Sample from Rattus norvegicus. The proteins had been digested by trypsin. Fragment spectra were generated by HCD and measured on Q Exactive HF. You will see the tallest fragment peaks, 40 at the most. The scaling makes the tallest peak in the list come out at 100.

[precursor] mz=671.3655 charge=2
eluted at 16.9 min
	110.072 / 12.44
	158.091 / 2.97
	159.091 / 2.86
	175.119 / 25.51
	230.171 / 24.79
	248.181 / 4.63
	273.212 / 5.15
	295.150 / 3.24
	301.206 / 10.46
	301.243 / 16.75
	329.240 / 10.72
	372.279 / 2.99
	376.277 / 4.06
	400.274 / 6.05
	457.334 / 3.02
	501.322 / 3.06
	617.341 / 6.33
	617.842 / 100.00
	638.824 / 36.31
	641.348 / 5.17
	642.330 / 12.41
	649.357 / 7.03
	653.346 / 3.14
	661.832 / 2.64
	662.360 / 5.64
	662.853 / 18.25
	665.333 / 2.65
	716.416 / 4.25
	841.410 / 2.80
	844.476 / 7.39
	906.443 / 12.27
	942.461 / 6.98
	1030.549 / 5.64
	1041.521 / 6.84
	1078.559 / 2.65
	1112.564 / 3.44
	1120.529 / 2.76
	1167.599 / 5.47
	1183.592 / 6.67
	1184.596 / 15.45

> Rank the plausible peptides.
[+229.1629]-AVTTNQWHR [high, 99%]

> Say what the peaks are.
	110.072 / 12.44 imm. H
	158.091 / 2.97 y1-NH3
	159.091 / 2.86 imm. W
	175.119 / 25.51 y1
	230.171 / 24.79 whole tag
	248.181 / 4.63 ?
	273.212 / 5.15 a1
	295.150 / 3.24 y2-NH3
	301.206 / 10.46 b1
	301.243 / 16.75 ?
	329.240 / 10.72 ?
	372.279 / 2.99 a2
	376.277 / 4.06 ?
	400.274 / 6.05 b2
	457.334 / 3.02 ?
	501.322 / 3.06 b3
	617.341 / 6.33 ?
	617.842 / 100.00 ?
	638.824 / 36.31 ?
	641.348 / 5.17 ?
	642.330 / 12.41 ?
	649.357 / 7.03 ?
	653.346 / 3.14 ?
	661.832 / 2.64 ?
	662.360 / 5.64 precursor-H2O++
	662.853 / 18.25 precursor-NH3++
	665.333 / 2.65 ?
	716.416 / 4.25 b5
	841.410 / 2.80 y6
	844.476 / 7.39 b6
	906.443 / 12.27 ?
	942.461 / 6.98 y7
	1030.549 / 5.64 b7
	1041.521 / 6.84 y8
	1078.559 / 2.65 ?
	1112.564 / 3.44 ?
	1120.529 / 2.76 ?
	1167.599 / 5.47 b8
	1183.592 / 6.67 ?
	1184.596 / 15.45 ?

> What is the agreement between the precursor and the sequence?
We calculate m/z 671.3649, so the error is +0.9 ppm.